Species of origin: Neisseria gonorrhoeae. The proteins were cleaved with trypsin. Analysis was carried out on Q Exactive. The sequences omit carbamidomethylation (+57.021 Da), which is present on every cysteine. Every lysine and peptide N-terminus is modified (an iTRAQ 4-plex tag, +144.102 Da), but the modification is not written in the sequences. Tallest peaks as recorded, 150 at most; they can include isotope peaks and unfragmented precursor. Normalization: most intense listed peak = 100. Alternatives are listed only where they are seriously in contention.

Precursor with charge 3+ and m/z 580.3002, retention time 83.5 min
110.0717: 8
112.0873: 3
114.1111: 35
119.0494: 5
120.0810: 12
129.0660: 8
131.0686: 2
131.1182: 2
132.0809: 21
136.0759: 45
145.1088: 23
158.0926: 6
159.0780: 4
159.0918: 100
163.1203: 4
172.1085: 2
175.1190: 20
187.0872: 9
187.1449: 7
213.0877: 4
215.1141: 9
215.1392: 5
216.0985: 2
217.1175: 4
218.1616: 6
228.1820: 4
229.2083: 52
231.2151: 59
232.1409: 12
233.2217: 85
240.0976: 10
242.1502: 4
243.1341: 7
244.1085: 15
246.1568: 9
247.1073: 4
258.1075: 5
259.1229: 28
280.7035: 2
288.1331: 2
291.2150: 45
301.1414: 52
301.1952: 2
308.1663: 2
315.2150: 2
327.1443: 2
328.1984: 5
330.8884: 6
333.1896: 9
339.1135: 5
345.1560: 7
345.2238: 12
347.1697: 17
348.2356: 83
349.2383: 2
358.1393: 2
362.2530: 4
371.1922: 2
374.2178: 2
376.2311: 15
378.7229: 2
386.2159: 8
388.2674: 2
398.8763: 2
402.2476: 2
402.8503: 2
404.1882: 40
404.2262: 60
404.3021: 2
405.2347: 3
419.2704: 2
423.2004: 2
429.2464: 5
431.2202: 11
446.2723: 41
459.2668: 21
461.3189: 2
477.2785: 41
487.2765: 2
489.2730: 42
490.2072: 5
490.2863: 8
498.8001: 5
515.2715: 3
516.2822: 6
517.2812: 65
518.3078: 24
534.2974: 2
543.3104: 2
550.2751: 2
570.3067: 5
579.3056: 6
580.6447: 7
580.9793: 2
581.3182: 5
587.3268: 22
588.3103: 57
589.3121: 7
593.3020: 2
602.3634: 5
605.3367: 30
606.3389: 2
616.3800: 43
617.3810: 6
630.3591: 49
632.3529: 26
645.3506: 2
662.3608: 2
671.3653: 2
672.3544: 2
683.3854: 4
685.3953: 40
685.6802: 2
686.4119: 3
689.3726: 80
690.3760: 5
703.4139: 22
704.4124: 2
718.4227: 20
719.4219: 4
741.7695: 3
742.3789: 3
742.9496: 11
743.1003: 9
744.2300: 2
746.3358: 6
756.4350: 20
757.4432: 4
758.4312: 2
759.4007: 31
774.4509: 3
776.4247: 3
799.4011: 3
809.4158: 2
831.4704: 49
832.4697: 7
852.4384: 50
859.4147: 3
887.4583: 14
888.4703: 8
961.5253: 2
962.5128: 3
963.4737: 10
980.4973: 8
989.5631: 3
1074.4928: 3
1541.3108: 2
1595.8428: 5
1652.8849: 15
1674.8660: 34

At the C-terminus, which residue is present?
Arginine, R.

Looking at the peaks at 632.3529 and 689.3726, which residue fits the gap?
The two peaks differ by 57.0197; this matches glycine (G), residue mass 57.0215.

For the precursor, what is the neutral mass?
By the relation M = (m/z − 1.00728) × 3, M is 1737.879 Da.

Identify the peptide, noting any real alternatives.
SDGILEQYGWTIGR (0.99)

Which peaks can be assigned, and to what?
112.0873 -> imm(R-17), 114.1111 -> tag reporter, 136.0759 -> imm(Y), 145.1088 -> whole tag, 158.0926 -> y1-17, 159.0918 -> imm(W), 175.1190 -> y1, 215.1141 -> y2-17, 232.1409 -> b1, 308.1663 -> y5-17(2+), 327.1443 -> int(GWT-18), 328.1984 -> y3-17, 345.1560 -> int(GWT), 345.2238 -> y3, 347.1697 -> b2, 371.1922 -> int(LEQ), 404.1882 -> b3, 429.2464 -> y4-17, 446.2723 -> y4, 517.2812 -> b4, 602.3634 -> a5, 630.3591 -> b5, 632.3529 -> y5, 671.3653 -> y6-18, 672.3544 -> y6-17, 689.3726 -> y6, 690.3760 -> y6 M+1, 759.4007 -> b6, 852.4384 -> y7, 887.4583 -> b7, 963.4737 -> y8-17, 980.4973 -> y8
Looks chimeric with: TSALVSAGWLQEGK, charge 3, m/z 578.99; its peaks: 291.2150 -> y1, 333.1896 -> b2, 348.2356 -> y2, 404.2262 -> b3, 477.2785 -> y3, 605.3367 -> y4, 616.3800 -> b5, 703.4139 -> b6, 718.4227 -> y5, 774.4509 -> b7, 831.4704 -> b8, 961.5253 -> y7